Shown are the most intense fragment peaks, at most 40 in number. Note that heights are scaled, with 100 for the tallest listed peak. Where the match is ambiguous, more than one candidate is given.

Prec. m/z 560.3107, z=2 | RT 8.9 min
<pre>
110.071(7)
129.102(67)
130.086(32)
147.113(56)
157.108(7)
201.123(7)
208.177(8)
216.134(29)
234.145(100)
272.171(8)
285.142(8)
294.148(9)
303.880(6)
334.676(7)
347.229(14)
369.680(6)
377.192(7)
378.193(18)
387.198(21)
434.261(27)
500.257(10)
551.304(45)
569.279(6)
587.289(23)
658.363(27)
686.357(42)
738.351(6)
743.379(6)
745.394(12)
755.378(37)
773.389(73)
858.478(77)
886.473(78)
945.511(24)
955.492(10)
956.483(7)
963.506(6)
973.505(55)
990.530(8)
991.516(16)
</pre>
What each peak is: y1 +K 147.113 | y2 +S 234.145 | y3 +L 347.229 | y4 +S 434.261 | y9 963.506 | b4 500.257 | b5 +S 587.289 | b5(2+) 294.148 | b6 +V 686.357 | b7 +S 773.389 | b7(2+) 387.198 | b8 +L 886.473 | b9 +S 973.505 | y1-H2O 129.102 | y1-NH3 130.086 | y2-H2O 216.134 | b5-H2O 569.279 | b5-H2O(2+) 285.142 | b6-H2O(2+) 334.676 | b7-H2O 755.378 | b7-H2O(2+) 378.193 | b9-H2O 955.492 | b9-NH3 956.483 | a6 658.363 | a7 745.394 | a8 858.478 | a9 945.511 | parent-H2O(2+) 551.304 | internal SL 201.123
Putative peptide: RSQQSVSLSK
ID confidence: 0.99
Formula: C45H82N16O17; Theoretical neutral mass: 1118.6044 Da; Error: +2.2 ppm; Share of listed intensity explained: 92%; Bond coverage: 7 of 9; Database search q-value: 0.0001; Protein match: A-kinase anchor protein 13 (AKAP13, Q12802); Position in protein: 1894-1903; Protein's organism: Homo sapiens; Observed mass: 1118.607 Da; Residues the ladder does not order: S2-Q4

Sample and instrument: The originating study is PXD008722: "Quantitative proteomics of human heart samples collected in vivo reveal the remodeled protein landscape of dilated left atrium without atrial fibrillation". Taxon: Homo sapiens. Experimental condition: material: right atrium biopsy; clinical group: mitral valve regurgitation; fraction: 7. Digestion protease: trypsin. Recorded with HCD fragmentation (instrument: Q Exactive).